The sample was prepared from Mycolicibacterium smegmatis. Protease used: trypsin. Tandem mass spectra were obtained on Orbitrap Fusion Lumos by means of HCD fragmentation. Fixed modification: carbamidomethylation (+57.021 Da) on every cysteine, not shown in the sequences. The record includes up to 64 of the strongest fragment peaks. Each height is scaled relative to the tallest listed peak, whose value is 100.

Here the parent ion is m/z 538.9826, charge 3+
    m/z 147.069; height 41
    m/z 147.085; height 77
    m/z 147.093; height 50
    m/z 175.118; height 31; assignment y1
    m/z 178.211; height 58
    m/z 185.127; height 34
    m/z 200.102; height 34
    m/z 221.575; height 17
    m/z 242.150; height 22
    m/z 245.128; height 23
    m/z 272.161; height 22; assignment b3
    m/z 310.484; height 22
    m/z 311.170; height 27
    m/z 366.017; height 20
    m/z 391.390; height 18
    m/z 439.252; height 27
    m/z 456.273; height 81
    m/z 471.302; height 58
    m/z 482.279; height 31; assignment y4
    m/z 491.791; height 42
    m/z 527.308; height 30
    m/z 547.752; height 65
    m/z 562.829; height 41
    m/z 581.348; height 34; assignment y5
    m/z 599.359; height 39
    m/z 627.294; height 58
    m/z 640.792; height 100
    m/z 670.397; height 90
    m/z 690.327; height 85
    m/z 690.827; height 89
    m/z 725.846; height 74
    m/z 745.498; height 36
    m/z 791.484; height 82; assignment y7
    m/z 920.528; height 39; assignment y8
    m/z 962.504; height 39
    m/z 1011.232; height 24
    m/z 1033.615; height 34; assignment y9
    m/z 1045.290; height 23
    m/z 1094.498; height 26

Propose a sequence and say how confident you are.
SAINPVLEPLVAVHR
Confidence: 99%
Looks chimeric with: ALSHFGEHSAGWVALAAAGALAQPAKR, charge 5, m/z 538.29; its peaks: 185.127 (b2); 471.302 (y4); 599.359 (y5); 670.397 (y6); 1094.498 (b11)